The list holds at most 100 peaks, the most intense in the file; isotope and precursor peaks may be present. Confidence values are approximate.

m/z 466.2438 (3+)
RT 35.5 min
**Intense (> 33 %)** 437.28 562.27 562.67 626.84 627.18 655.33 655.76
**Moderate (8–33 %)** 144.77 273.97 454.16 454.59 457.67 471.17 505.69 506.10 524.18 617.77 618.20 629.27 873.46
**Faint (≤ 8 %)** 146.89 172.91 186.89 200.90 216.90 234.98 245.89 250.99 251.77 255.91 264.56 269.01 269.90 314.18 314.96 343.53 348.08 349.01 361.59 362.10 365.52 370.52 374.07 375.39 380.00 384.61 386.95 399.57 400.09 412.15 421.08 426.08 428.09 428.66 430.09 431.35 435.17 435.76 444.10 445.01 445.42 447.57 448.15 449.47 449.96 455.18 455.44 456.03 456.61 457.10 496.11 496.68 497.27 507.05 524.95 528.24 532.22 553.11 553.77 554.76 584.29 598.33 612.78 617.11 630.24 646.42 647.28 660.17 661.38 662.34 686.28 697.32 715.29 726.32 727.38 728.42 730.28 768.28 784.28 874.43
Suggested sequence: SGELHPFTGPINK [0.99]
Modifications: none
Calculated mass: 1395.7147 Da
Error: -3.6 ppm
Explained intensity: 45%
Cleavages seen: 9 of 12
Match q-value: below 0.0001
Order not fixed by the main ion series: P6-F7, I11-K13
Ions assigned:
374.07	y3
471.17	y4
528.24	y5
629.27	y6
873.46	y8
437.28	y8++
505.69	y9++
562.27	y10++
626.84	y11++
655.33	y12++
273.97	b3
524.18	b5
768.28	b7
454.16	y4-NH3
617.77	y11-H2O++
454.59	b9-H2O++
630.24	y6 isotope
874.43	y8 isotope

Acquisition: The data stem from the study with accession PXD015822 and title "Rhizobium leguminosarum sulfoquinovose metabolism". The origin of the sample is Rhizobium cf. leguminosarum. Sample details: material: whole cell lysate; treatment: sulfoquinovose. Digestion: trypsin. Recorded with CID fragmentation (instrument: LTQ Orbitrap Elite). Fragment m/z values are accurate only to about 0.5.